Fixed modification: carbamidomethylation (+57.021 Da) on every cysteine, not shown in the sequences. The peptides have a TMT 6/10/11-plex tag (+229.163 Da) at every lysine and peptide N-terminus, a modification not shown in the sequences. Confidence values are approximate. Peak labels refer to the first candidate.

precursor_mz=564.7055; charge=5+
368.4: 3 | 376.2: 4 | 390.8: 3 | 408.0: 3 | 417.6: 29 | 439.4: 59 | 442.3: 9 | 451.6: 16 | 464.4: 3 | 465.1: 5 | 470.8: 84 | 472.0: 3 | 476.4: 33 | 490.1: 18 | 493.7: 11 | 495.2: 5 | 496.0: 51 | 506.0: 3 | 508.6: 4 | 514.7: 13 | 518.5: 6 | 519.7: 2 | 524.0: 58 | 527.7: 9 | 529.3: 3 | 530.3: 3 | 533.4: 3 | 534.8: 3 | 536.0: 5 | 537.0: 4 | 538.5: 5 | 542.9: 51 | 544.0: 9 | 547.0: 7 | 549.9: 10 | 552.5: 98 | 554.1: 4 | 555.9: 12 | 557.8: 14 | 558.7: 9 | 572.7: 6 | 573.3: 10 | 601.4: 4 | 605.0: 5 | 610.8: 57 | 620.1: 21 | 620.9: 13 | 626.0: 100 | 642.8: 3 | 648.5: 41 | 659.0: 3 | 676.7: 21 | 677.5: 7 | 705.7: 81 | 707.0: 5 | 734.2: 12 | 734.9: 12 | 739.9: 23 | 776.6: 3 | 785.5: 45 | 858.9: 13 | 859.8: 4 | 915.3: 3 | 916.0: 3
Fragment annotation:
376.2 → y_1
439.4 → y_6++
496.0 → y_7++
552.5 → y_8++
626.0 → y_9++
734.2 → y_11++
490.1 → y_11+++
527.7 → y_12+++
470.8 → b_10+++
785.5 → b_11++
524.0 → b_11+++
858.9 → b_12++
573.3 → b_12+++
610.8 → b_13+++
648.5 → b_14+++
705.7 → b_10++ or y_10++
Likeliest peptide: HIHNCFSNLGCFLLPHPGLK
Probability: 0.95
Monoisotopic mass: 2818.4929 Da | Error: -0.6 ppm | Share of listed intensity explained: 63% | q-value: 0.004 | From protein: Atlastin-2 (Atl2, Q6PA06) | Location: 283-302 | Species: Mus musculus | Residues the ladder does not order: H1-N8, P15-L19

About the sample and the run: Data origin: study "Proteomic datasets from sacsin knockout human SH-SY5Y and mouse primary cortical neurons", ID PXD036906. Source organism: Mus musculus. Lysates acetone precipitated, reduced, alkylated, trypsin digested, TMT labelled and mixed, high pH reversed-phase fractionated into 24 concatenated fractions; nanoLC C18 on Orbitrap Fusion Lumos in SPS-MS3 mode. Protease for the digest: trypsin. Which fragmentation method? CID. Expect fragment mass errors of up to 0.5 m/z.